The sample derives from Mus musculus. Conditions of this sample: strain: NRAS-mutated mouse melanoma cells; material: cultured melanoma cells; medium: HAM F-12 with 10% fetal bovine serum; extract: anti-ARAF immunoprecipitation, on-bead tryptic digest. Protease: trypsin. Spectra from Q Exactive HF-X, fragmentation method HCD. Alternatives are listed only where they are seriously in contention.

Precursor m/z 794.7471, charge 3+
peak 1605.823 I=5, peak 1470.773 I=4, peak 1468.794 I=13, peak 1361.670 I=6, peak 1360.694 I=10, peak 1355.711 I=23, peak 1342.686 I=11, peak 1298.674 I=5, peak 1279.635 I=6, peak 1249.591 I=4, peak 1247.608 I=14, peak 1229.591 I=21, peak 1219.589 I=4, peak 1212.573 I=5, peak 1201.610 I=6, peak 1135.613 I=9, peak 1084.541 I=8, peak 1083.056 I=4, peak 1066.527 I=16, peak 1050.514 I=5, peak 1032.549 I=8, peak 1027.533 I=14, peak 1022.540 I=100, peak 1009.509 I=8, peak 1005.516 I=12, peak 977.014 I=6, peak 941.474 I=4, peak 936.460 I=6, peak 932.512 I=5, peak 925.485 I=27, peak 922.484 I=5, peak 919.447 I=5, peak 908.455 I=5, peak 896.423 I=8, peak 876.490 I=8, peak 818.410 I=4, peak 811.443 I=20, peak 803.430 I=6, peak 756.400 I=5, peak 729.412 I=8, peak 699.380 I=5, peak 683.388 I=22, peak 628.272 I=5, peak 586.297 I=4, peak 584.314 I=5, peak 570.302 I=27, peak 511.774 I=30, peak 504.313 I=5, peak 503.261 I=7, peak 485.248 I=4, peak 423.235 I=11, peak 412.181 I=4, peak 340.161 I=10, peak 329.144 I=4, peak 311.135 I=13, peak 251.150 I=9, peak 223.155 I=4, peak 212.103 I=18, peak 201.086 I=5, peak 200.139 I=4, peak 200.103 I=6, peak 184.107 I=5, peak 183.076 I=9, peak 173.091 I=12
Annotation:
423.235 y3 +RTF
570.302 y4 +F
683.388 y5 +L
811.443 y6 +Q
925.485 y7 +N
1022.540 y8 +P
511.774 y8++
1135.613 y9 +L
1298.674 y10 +Y
1355.711 y11 +G
1468.794 y12 +L
803.430 y13++ +H
977.014 y16++ +SFL
201.086 b2 +EA
329.144 b3 +Q
1027.533 b9
1084.541 b10 +G
1247.608 b11 +Y
1360.694 b12 +L
908.455 y7-NH3
1005.516 y8-NH3
503.261 y8-NH3++
1083.056 y18-NH3++
183.076 b2-H2O
311.135 b3-H2O
412.181 b4-H2O
896.423 b8-H2O
1009.509 b9-H2O
1066.527 b10-H2O
1229.591 b11-H2O
1342.686 b12-H2O
173.091 a2
184.107 internal PN-CO
200.103 internal AQ
212.103 internal PN
223.155 internal LH-CO
251.150 internal LH
340.161 internal PNQ
485.248 internal SFLH
Assignment: EAQTSFLHLGYLPNQLFRTF
Estimated confidence: 0.99
Also possible: none in contention
Modifications: none; Intensity explained: 81%; Bond coverage: 14 of 19; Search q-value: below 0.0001; Protein match: ATP-dependent RNA helicase DDX1 (Ddx1, Q91VR5); Protein's organism: Mus musculus; Precursor neutral mass: 2381.219 Da; Order not fixed by the main ion series: E1-A2, S5-L7, R18-F20